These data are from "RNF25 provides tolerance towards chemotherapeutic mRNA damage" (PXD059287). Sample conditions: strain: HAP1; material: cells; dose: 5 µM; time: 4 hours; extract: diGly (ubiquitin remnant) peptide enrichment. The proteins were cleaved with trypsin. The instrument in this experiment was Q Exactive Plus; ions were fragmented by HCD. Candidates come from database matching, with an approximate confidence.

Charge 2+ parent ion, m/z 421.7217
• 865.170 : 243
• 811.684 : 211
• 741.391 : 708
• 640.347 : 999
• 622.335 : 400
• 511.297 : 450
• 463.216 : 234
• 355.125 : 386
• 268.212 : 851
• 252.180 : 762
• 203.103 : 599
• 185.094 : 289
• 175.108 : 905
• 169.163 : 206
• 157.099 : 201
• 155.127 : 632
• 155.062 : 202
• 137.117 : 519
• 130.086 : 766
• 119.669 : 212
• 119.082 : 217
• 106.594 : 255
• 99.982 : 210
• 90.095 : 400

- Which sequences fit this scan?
  TTEQDLK[Label:13C(6)15N(2)]
P(correct): 0.99
Also possible: none

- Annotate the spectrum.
  155.127 y1, 268.212 y2, 511.297 y4, 640.347 y5, 741.391 y6, 203.103 b2, 137.117 y1-H2O, 622.335 y5-H2O, 185.094 b2-H2O, 175.108 a2

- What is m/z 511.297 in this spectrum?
  m/z 511.297 is labelled y4, which refers to the last 4 residues (QDLK), charge 1+.